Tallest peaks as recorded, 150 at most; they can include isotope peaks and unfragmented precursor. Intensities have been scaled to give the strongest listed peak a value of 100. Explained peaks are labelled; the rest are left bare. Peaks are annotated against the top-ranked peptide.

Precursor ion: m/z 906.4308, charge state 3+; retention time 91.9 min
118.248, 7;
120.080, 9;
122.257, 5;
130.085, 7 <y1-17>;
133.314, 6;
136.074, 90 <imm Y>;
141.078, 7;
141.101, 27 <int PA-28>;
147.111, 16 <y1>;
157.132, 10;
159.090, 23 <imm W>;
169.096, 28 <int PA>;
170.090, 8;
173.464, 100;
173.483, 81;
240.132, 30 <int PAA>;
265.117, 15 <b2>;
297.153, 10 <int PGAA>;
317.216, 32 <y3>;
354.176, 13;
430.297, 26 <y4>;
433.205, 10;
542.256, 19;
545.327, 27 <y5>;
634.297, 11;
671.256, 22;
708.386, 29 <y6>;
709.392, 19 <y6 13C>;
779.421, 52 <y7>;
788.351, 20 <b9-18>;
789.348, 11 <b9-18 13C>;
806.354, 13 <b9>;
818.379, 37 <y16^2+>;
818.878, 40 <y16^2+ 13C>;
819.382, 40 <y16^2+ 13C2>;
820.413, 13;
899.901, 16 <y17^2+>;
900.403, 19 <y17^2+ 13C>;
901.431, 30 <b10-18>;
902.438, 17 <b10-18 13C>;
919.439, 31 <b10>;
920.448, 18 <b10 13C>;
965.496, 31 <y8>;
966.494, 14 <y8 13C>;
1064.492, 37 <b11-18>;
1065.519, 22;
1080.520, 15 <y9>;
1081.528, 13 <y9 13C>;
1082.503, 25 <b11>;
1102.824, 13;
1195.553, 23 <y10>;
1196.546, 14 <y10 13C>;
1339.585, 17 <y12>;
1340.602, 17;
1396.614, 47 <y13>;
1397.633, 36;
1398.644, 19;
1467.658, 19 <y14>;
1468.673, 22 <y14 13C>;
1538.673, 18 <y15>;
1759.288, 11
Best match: YTSGPGAATIYPAAGGSDDWAYDLGIK
Confidence: 0.99
Next best: none in contention
Modifications: none; Elemental formula: C123H177N29O41; Monoisotopic mass: 2716.2657 Da; Matched intensity: 70%; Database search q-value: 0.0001; Observed mass: 2716.271 Da; Order taken from the database: Y1-T2, S3-T9, G16-S17, G25-I26

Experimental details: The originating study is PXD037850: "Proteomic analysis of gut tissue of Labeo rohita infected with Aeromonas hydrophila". The material is from Labeo rohita. SDS lysis, FASP trypsin digestion, C18 tip cleanup; 1 ug peptides on Easy-nLC 1200 with Orbitrap Fusion, 120 min gradient, DDA, label-free quantification. The protease used was trypsin. Measured on Orbitrap Fusion (HCD).